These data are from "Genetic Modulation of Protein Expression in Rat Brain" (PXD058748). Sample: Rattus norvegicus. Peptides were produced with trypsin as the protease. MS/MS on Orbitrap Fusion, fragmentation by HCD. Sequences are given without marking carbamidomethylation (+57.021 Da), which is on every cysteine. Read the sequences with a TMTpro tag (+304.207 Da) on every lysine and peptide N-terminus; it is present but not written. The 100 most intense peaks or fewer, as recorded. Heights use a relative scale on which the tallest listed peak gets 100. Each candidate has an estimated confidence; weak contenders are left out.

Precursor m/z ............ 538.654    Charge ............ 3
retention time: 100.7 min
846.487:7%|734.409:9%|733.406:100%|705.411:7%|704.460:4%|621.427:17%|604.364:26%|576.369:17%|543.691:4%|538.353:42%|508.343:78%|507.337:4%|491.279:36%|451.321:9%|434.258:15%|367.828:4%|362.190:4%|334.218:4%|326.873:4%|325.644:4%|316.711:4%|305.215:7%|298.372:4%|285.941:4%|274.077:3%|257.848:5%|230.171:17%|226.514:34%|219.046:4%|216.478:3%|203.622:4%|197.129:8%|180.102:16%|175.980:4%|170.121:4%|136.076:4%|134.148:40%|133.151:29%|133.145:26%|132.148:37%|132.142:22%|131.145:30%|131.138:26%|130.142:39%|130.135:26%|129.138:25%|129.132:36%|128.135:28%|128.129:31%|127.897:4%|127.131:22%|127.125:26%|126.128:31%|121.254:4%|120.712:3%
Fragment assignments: b4 = 733.41 | y2 = 508.34 | reporter ion = 134.15 | reporter ion = 130.14 | reporter ion = 132.15 | b2 = 491.28 | reporter ion = 129.13 | reporter ion = 126.13 | reporter ion = 128.13 | reporter ion = 131.15 | reporter ion = 133.15 | reporter ion = 128.14 | b3 = 604.36 | reporter ion = 127.13 | reporter ion = 133.15 | reporter ion = 130.14 | reporter ion = 131.14 | reporter ion = 129.14 | reporter ion = 127.13 | reporter ion = 132.14 | a3 = 576.37 | y3 = 621.43 | b1 = 434.26 | y1 = 451.32 | b4 isotope = 734.41 | a4 = 705.41 | b5 = 846.49 | intact tag = 305.22 | y4-CH4SO = 704.46
Peptide matches: {"EGLEIM[+15.9949]IGK": "99%"}
Mods: oxidation on M6 | Chemical formula: C59[13C]14H126N12[15N]4O21S | Monoisotopic mass: 1612.9355 Da | Matched intensity: 80% | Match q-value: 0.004 | Neutral mass: 1612.940 Da